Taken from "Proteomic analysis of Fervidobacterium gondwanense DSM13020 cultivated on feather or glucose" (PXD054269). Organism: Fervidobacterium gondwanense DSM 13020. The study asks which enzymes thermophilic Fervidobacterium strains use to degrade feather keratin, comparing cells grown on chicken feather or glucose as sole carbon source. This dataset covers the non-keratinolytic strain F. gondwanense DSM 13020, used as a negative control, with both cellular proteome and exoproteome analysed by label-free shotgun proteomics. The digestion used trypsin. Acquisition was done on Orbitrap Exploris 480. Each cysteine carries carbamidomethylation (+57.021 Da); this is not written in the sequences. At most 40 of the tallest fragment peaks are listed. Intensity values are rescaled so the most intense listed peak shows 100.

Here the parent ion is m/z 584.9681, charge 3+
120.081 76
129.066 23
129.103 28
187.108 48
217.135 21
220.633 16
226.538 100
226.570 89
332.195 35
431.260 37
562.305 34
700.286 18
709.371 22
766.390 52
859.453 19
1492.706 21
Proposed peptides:
- NPKPFFGAQGFMVNAK (fairly confident)
Modifications: none; Formula: C82H121N21O20S; Calculated mass: 1751.8817 Da; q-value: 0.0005; Protein: Carbohydrate ABC transporter substrate-binding protein, CUT1 family (SAMN02745226_01831, A0A1M7TCI3); Location: 275-290; Taxon: Fervidobacterium gondwanense; Neutral mass: 1751.882 Da
Identified fragments:
  120.081 immonium F
  766.390 y(7)
  431.260 y(4)
  332.195 y(3)
  562.305 y(5)
  129.103 y(1)-18
  129.066 internal-GA
  709.371 y(6)
  859.453 b(8)